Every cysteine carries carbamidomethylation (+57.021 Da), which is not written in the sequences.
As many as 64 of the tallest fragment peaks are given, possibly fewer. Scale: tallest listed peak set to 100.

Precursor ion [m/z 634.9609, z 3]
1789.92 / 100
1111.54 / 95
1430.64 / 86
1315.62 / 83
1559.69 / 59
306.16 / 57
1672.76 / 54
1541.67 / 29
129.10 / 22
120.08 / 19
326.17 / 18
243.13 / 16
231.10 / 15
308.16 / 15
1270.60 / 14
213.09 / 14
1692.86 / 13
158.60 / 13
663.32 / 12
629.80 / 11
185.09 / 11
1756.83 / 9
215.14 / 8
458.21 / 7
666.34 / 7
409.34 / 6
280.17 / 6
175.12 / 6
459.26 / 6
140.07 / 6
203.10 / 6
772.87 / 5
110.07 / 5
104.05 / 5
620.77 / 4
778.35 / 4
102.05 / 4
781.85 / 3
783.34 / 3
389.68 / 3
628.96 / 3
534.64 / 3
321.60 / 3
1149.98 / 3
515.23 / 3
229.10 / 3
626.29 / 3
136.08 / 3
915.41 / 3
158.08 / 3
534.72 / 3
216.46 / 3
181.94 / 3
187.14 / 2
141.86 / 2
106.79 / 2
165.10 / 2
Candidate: ETLEDGFPVHDGKGDMR [99%]
Error: +1.6 ppm
Share of listed intensity explained: 70%
Bond coverage: 11 of 16
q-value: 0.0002
Protein match: Heme oxygenase 2 (HMOX2, P30519)
Location: 247-263
Measured neutral mass: 1901.861 Da
Peak labels:
102.05: a1
104.05: M immonium
110.07: H immonium
120.08: F immonium
175.12: y1
187.14: TL-28 internal
203.10: a2
213.09: b2-18
215.14: TL internal
231.10: b2
243.13: LE internal
306.16: y2
326.17: b3-18
389.68: y7(2+)
458.21: y8(2+)
620.77: b11(2+)
628.96: p-18(3+)
629.80: y11(2+)
663.32: y6
778.35: y7
915.41: y8
1111.54: y10
1315.62: y12
1430.64: y13
1541.67: y14-18
1559.69: y14
1672.76: y15
1756.83: y16-17

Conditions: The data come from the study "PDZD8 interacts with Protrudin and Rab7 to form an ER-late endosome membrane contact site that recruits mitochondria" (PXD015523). The sample comes from Homo sapiens. Conditions of this sample: strain: HCT116; material: cells; treatment: DSP crosslinking; extract: immunoprecipitation, on-bead tryptic digest. Digestion enzyme: trypsin. Acquired on Q Exactive Plus. Fragment peaks have been charge-reduced to 1+ wherever their charge could be determined.